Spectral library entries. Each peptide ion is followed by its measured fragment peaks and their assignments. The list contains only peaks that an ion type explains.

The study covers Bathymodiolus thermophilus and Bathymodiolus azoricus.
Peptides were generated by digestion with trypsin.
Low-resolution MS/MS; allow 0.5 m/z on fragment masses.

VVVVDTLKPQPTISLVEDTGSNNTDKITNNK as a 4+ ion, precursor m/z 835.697
298.39=2.2(b3) 726.59=2.6(b7) 761.58=3.7(y14(2+)) 826.14=11.3(y15(2+))
872.49=8.0(y24(3+)) 875.66=15.6(y16(2+)) 975.77=10.9(y18(2+)) 982.17=31.6(y27(3+))
1015.18=38.0(y28(3+)) 1042.30=15.3(y29-H2O(3+) or y29-NH3(3+)) 1048.24=100.0(y29(3+)) 1079.68=2.6(b10)
1080.82=2.1(b10 iso1) 1131.22=8.6(y21(2+))
Estimated probability: 0.99

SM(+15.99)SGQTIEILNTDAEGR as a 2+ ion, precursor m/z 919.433
432.24=11.1(y4) 507.10=13.7(b5) 547.34=17.2(y5) 648.35=25.8(y6)
703.39=27.6(b7-H2O) 745.37=12.9(y7-NH3) 762.39=84.2(y7) 763.38=27.1(y7 iso1)
850.38=25.0(b8) 858.46=11.1(y8-NH3) 875.41=83.6(y8) 876.47=35.3(y8 iso1)
910.56=31.6(parent-H2O(2+)) 945.44=23.8(b9-H2O) 963.51=17.6(b9) 988.51=41.0(y9)
989.54=25.4(y9 iso1) 1058.64=19.7(b10-H2O) 1076.56=17.9(b10) 1100.51=9.4(y10-NH3)
1117.58=100.0(y10) 1118.55=69.3(y10 iso1) 1190.64=12.0(b11) 1191.51=11.0(b11 iso1)
1230.75=40.4(y11) 1231.62=9.8(y11 iso1) 1331.66=27.6(y12) 1603.84=12.6(y15)
1606.71=11.8(b15)
Estimated probability: 0.99